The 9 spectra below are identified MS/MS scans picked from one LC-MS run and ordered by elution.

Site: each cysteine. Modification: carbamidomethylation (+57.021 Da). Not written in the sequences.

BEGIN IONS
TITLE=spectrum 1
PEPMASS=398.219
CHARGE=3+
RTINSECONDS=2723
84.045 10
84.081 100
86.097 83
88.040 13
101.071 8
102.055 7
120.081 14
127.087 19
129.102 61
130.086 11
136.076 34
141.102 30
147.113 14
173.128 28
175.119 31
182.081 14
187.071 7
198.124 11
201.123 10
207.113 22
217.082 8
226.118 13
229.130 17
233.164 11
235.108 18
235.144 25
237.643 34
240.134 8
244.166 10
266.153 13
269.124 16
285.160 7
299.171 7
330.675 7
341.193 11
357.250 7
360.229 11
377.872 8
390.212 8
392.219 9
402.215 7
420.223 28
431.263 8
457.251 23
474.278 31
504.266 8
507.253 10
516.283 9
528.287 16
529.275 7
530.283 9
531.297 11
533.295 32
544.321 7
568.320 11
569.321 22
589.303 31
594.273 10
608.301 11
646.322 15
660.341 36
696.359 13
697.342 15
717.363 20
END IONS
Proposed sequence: IFRNEGISTR (fairly confident)
Elemental formula: C51H85N17O16; Residues the ladder does not order: I1-N4, I7-T9
Peak assignments:
ion	m/z
y1 +R	175.119
y5	533.295
b4	531.297
b4 2+	266.153
b5 +E	660.341
b5 2+	330.675
b6 +G	717.363
y5-NH3	516.283
a2	233.164
precursor-H2O 3+	392.219
E-H2O immonium	84.045
L/I immonium	86.097
E immonium	102.055
F immonium	120.081

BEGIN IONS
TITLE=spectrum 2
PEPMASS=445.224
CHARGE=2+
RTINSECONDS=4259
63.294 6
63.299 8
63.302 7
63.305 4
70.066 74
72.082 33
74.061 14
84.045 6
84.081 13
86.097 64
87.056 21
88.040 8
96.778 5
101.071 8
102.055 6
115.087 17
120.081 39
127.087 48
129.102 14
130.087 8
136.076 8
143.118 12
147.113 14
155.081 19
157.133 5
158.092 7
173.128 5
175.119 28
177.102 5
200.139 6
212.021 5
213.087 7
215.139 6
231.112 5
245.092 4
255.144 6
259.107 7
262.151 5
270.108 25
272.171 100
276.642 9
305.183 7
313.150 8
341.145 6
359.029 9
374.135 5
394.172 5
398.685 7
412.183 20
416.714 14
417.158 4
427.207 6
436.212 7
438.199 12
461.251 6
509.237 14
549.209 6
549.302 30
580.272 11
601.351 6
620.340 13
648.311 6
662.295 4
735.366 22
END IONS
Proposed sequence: GPDAPFGTK (confident)
Elemental formula: C40H60N10O13; Residues the ladder does not order: G7-T8
Peak assignments:
ion	m/z
y1 +K	147.113
y3 +GT	305.183
y5 +PF	549.302
y6 +A	620.340
y7 +D	735.366
y8 2+ +P	416.714
b2 +GP	155.081
b3 +D	270.108
b4 +A	341.145
b5 +P	438.199
y1-H2O	129.102
y1-NH3	130.087
a2	127.087
a4	313.150
P immonium	70.066
T immonium	74.061
K-NH3 immonium	84.081
D immonium	88.040
F immonium	120.081

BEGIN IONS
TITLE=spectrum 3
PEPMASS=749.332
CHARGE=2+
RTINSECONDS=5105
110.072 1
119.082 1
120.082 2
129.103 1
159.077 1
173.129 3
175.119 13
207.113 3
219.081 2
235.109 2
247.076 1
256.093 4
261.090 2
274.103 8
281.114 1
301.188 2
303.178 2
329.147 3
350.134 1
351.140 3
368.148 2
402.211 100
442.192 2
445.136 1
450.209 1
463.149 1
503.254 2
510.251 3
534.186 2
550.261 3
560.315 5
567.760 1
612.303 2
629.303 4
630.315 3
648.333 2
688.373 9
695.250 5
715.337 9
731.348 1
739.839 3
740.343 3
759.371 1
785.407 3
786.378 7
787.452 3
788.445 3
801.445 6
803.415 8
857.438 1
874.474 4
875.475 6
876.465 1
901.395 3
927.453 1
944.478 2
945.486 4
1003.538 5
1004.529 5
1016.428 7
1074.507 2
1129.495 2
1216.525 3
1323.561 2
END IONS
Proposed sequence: SFEDTDPRPYDR (fairly confident)
Elemental formula: C64H92N18O24; Residues the ladder does not order: S1-F2, T5-D6, P7-R8, P9-D11
Peak assignments:
ion	m/z
y1 +R	175.119
y4 +PYD	550.261
y6 +PR	803.415
y6 2+	402.211
y8 2+ +TD	510.251
y9 2+ +D	567.760
b2 +SF	235.109
b6	695.250
b11	1323.561
y6-H2O	785.407
a2	207.113
PRPYD internal	629.303
F immonium	120.082

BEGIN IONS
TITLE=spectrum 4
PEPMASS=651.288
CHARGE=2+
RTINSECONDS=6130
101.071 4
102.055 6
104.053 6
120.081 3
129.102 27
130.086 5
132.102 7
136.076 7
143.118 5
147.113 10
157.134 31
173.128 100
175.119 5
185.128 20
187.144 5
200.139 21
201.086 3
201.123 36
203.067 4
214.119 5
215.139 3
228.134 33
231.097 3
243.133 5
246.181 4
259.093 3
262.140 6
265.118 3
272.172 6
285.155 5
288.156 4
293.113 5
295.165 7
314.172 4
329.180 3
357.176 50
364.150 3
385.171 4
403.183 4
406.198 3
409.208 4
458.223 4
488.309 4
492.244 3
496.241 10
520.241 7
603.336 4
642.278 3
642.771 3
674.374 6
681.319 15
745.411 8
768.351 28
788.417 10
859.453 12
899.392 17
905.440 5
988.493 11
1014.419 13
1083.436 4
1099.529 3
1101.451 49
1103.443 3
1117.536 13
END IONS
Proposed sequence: SLSDMSGQSFDK (confident)
Elemental formula: C53H84N14O22S; Residues the ladder does not order: S1-L2, G7-Q8
Peak assignments:
ion	m/z
y1 +K	147.113
y2 +D	262.140
y3 +F	409.208
y4 +S	496.241
y6 +GQ	681.319
y7 +S	768.351
y8 +M	899.392
y9 +D	1014.419
y10 +S	1101.451
b2 +SL	201.123
b3 +S	288.156
b4 +D	403.183
y1-H2O	129.102
y1-NH3	130.086
y10-H2O	1083.436
b4-H2O	385.171
a2	173.128
precursor-H2O 2+	642.278
precursor-NH3 2+	642.771
SD internal	203.067
Q immonium	101.071
M immonium	104.053
F immonium	120.081

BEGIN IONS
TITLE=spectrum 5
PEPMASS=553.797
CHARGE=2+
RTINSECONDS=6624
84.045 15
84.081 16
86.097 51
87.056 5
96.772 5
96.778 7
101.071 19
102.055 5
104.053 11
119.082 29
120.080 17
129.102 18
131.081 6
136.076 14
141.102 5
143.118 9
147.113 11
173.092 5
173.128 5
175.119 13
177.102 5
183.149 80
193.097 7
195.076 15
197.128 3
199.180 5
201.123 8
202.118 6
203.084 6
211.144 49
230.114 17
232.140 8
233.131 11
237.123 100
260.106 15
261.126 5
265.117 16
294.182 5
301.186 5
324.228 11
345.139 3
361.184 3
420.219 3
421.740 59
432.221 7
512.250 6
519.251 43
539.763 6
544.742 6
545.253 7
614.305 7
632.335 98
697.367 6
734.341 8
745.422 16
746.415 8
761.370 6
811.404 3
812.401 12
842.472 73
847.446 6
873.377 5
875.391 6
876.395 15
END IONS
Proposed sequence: TYPILSAEGR (confident)
Elemental formula: C49H79N13O16; Residues the ladder does not order: T1-Y2
Peak assignments:
ion	m/z
y1 +R	175.119
y2 +G	232.140
y3 +E	361.184
y4 +A	432.221
y5 +S	519.251
y6 +L	632.335
y7 +I	745.422
y8 +P	842.472
y8 2+	421.740
b2 +TY	265.117
b7	746.415
a2	237.123
LS-CO internal	173.128
PI-CO internal	183.149
LS internal	201.123
PI internal	211.144
PIL internal	324.228
SAEG internal	345.139
E-H2O immonium	84.045
L/I immonium	86.097
E immonium	102.055
Y immonium	136.076

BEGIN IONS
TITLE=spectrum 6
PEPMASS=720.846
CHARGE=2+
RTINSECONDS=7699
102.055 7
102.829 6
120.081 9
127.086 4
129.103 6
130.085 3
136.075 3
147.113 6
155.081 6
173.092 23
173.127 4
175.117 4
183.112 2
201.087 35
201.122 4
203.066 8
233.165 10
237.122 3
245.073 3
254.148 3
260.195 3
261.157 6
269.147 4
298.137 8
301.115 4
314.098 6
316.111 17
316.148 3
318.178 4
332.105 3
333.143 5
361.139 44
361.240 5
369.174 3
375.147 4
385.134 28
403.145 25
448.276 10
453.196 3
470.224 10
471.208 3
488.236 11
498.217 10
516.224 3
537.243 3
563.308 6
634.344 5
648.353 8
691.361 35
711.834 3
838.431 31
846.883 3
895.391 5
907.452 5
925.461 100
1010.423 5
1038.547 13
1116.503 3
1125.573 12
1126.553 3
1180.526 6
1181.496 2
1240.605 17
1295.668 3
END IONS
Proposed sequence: AEDSISFGADSTLK (confident)
Elemental formula: C61H97N15O25; Residues the ladder does not order: A1-E2
Peak assignments:
ion	m/z
y1 +K	147.113
y2 +L	260.195
y3 +T	361.240
y4 +S	448.276
y5 +D	563.308
y6 +A	634.344
y7 +G	691.361
y8 +F	838.431
y9 +S	925.461
y10 +I	1038.547
y11 +S	1125.573
y12 +D	1240.605
b2 +AE	201.087
b3 +D	316.111
b4 +S	403.145
b5 +I	516.224
b12	1181.496
y1-H2O	129.103
y1-NH3	130.085
y9-H2O	907.452
b4-H2O	385.134
b5-H2O	498.217
a2	173.092
a5	488.236
precursor-H2O 2+	711.834
SI-CO internal	173.127
SI-H2O internal	183.112
SI internal	201.122
DS internal	203.066
DSI-H2O internal	298.137
DSI internal	316.148
E immonium	102.055
F immonium	120.081

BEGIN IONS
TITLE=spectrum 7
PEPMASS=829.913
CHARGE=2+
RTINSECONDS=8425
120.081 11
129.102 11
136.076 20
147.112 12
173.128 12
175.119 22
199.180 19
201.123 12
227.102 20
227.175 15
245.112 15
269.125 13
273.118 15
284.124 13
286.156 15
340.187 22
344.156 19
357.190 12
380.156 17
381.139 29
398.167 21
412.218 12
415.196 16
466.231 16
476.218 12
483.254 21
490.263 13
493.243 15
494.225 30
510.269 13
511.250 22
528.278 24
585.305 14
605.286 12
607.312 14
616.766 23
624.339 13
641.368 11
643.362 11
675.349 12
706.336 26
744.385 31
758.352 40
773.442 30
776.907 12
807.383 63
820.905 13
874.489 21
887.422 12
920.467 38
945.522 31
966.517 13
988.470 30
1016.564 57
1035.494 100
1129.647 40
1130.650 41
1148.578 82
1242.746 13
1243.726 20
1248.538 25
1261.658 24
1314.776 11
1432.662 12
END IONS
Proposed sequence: NGPELLDITTDNTQK (confident)
Elemental formula: C69H115N19O28; Residues the ladder does not order: N1-G2, N12-Q14
Peak assignments:
ion	m/z
y1 +K	147.112
y4 +NTQ	490.263
y5 +D	605.286
y6 +T	706.336
y7 +T	807.383
y8 +I	920.467
y9 +D	1035.494
y10 +L	1148.578
y11 +L	1261.658
y13 2+ +PE	744.385
b3 +NGP	269.125
b4 +E	398.167
b5 +L	511.250
b6 +L	624.339
y1-H2O	129.102
b4-H2O	380.156
b4-NH3	381.139
b5-H2O	493.243
b5-NH3	494.225
b6-NH3	607.312
a5	483.254
precursor-H2O 2+	820.905
LL-CO internal	199.180
PE internal	227.102
LL internal	227.175
GPE internal	284.124
PEL internal	340.187
NTQ internal	344.156

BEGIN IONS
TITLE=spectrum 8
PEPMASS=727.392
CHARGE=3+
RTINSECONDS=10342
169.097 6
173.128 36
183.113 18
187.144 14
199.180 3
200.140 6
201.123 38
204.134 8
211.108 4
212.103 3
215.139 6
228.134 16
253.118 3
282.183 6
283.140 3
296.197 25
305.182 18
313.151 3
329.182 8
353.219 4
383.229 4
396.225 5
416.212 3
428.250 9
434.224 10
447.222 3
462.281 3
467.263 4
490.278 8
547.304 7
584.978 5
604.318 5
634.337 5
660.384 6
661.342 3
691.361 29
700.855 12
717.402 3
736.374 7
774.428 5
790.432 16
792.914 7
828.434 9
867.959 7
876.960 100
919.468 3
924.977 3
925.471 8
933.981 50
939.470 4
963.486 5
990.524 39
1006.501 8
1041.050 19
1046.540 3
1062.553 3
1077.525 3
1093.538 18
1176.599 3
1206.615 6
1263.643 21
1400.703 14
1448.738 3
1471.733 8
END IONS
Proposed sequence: VTINPALAHGISSEVGSIETGK (confident)
Elemental formula: C94H158N26O33; Residues the ladder does not order: G21-K22
Peak assignments:
ion	m/z
y2 +GK	204.134
y3 +T	305.182
y4 +E	434.224
y5 +I	547.304
y6 +S	634.337
y7 +G	691.361
y8 +V	790.432
y9 +E	919.468
y10 +S	1006.501
y11 +S	1093.538
y12 +I	1206.615
y13 +G	1263.643
y14 +H	1400.703
y14 2+	700.855
y15 +A	1471.733
y15 2+	736.374
y16 2+ +L	792.914
y17 2+ +A	828.434
y18 2+ +P	876.960
y19 2+ +N	933.981
y20 2+ +I	990.524
y21 2+ +T	1041.050
b2 +VT	201.123
b4 +IN	428.250
y4-H2O	416.212
y18-H2O 2+	867.959
y19-H2O 2+	924.977
y19-NH3 2+	925.471
b2-H2O	183.113
b3-H2O	296.197
a2	173.128
PA internal	169.097
TI-CO internal	187.144
IN-CO internal	200.140
NP internal	212.103
TI internal	215.139
IN internal	228.134
PAL internal	282.183
NPA internal	283.140
TIN internal	329.182
PALA internal	353.219
INPA internal	396.225
PALAH internal	490.278

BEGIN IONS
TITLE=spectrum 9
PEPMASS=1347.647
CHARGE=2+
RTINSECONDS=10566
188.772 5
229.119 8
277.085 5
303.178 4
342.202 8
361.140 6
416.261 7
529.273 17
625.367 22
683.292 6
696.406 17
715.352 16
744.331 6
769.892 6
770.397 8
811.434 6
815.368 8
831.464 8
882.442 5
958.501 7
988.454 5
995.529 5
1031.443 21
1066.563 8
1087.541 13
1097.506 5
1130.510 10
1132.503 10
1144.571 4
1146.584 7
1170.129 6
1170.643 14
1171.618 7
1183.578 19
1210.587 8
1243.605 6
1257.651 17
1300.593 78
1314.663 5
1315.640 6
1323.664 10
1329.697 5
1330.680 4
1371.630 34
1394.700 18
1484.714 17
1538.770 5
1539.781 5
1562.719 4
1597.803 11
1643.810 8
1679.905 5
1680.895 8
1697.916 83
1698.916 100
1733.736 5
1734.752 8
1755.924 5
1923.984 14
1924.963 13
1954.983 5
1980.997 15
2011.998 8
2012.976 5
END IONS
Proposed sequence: AEQPAGEGPM[+15.9949]LLLAPAGSTGDWPEQR (fairly confident)
Elemental formula: C116H180N32O40S; Residues the ladder does not order: A1-Q3, P4-E7, P9-L11, P15-A16, G17-S18, T19-D21, P23-E24, Q25-R26
Peak assignments:
ion	m/z
y2 +QR	303.178
y4 +PE	529.273
y5 +W	715.352
y8 +TGD	988.454
y10 +GS	1132.503
y12 +PA	1300.593
y13 +A	1371.630
y14 +L	1484.714
y15 +L	1597.803
y18 +PM[+15.9949]L	1954.983
y19 +G	2011.998
y23 2+	1183.578
b12	1210.587
b13 +L	1323.664
b14 +A	1394.700
b12-CH4SO	1146.584
precursor-CH4SO 2+	1315.640

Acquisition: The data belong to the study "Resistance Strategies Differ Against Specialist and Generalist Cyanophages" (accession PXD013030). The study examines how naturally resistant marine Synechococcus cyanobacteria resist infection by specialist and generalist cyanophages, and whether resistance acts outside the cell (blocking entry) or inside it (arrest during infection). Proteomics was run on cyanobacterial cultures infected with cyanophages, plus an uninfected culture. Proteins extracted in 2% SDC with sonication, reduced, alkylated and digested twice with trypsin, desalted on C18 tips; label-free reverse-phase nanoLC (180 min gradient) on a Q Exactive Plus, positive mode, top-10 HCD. The sample: organism: Synechococcus; treatment: cyanophage infection. The proteins underwent trypsin digestion. These are HCD spectra.